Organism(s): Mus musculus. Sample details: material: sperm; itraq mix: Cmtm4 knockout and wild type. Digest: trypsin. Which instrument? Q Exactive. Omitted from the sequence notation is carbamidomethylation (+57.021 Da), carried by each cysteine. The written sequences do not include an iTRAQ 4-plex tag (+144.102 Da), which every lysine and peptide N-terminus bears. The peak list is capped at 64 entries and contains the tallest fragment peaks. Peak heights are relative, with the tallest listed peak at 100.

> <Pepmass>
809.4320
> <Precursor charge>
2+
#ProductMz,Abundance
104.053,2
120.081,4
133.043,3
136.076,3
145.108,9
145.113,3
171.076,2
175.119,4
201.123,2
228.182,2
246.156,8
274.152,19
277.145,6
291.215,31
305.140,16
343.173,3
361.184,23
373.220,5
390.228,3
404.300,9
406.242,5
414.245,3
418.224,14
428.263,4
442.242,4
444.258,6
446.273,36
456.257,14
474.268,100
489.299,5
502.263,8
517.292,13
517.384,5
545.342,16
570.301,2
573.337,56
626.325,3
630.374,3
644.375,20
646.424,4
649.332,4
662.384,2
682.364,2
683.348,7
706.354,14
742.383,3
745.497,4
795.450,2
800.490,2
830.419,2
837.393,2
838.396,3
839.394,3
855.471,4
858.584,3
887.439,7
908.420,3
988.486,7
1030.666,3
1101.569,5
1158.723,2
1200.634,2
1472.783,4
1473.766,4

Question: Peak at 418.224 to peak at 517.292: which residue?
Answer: That is a gap of 99.068, so it matches valine (V) (residue mass 99.068).

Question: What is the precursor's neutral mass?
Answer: 1616.849 Da, from (m/z − 1.00728) × 2.

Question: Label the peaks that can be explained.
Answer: 120.081 = imm. F, 133.043 = imm. C(cam), 136.076 = imm. Y, 145.108 = cleaved tag, 277.145 = a1, 291.215 = y1, 305.140 = b1, 390.228 = a2, 406.242 = y2, 418.224 = b2, 489.299 = a3, 517.292 = b3, 626.325 = y4, 630.374 = b4, 683.348 = y5, 830.419 = y6, 887.439 = y7, 988.486 = y8, 1101.569 = y9, 1200.634 = y10

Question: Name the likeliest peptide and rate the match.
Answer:
- CLVLTGFGGYDK, 0.99

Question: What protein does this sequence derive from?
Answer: Synaptic vesicle membrane protein VAT-1 homolog (Vat1, Q62465), residues 63 to 74.